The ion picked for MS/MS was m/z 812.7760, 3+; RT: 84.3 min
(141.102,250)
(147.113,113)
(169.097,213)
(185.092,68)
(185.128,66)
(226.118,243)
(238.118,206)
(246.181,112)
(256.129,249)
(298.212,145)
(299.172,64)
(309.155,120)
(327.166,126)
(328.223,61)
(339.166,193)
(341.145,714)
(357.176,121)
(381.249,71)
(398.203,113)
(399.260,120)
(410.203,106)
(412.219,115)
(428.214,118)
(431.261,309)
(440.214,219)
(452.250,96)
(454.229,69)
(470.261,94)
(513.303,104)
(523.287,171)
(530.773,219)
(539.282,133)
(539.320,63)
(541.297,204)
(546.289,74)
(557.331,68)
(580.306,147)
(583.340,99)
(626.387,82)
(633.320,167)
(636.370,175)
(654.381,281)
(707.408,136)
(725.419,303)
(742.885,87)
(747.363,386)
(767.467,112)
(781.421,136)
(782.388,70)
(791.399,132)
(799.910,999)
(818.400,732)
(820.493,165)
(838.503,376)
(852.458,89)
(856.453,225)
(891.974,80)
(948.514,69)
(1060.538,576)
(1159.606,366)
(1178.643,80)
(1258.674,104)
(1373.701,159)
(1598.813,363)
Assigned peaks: 147.11 -> y1, 246.18 -> y2, 431.26 -> y4, 546.29 -> y5, 633.32 -> y6, 747.36 -> y7, 818.40 -> y8, 1060.54 -> y9, 530.77 -> y9²⁺, 1159.61 -> y10, 580.31 -> y10²⁺, 1258.67 -> y11, 1373.70 -> y12, 1598.81 -> y14, 799.91 -> y14²⁺, 856.45 -> y15²⁺, 891.97 -> y16²⁺, 948.51 -> y17²⁺, 169.10 -> b2, 256.13 -> b3, 327.17 -> b4, 428.21 -> b5, 541.30 -> b6, 654.38 -> b7, 725.42 -> b8, 838.50 -> b9, 1178.64 -> b12, 791.40 -> y14-NH3²⁺, 238.12 -> b3-H2O, 309.16 -> b4-H2O, 410.20 -> b5-H2O, 523.29 -> b6-H2O, 636.37 -> b7-H2O, 707.41 -> b8-H2O, 820.49 -> b9-H2O, 141.10 -> a2, 299.17 -> a4, 513.30 -> a6, 626.39 -> a7, 185.09 -> internal PS, 185.13 -> internal LA, 226.12 -> internal PQ, 298.21 -> internal LLA, 328.22 -> internal TLL, 341.15 -> internal PQD, 357.18 -> internal PSAT, 399.26 -> internal ATLL, 440.21 -> internal PQDV, 454.23 -> internal LPQD, 470.26 -> internal PSATL, 539.28 -> internal PQDVV, 781.42 -> internal PQDVVK[GG]
Match: APSATLLALPQDVVK[GG]ANSDGQVK (prob. 99%)
Modified residues: a diglycine remnant of ubiquitin on K15
Molecular formula: C105H178N30O36
Theoretical neutral mass: 2435.3020 Da
Error: +1.7 ppm
Cleavages seen: 19 of 22
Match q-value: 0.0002
Protein match: 40s ribosomal protein s5-1 (A0A0F7SQ88)
Position in protein: 2-24
Observed mass: 2435.306 Da
Residues the ladder does not order: A1-P2, P10-Q11, G20-Q21

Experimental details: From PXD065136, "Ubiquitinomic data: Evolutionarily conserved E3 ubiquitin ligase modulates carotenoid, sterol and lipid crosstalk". Organism: Phaffia rhodozyma. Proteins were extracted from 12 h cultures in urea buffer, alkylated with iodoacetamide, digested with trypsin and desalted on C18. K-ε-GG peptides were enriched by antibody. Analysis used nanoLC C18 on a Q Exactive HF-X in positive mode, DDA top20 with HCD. Recorded for this sample: strain: CBS 6938; genotype: wild type; material: cells; time: 12 h culture; extract: K-ε-GG ubiquitin remnant peptide enrichment. Proteins were digested with trypsin. Fragment spectra were generated by HCD and measured on Q Exactive HF-X.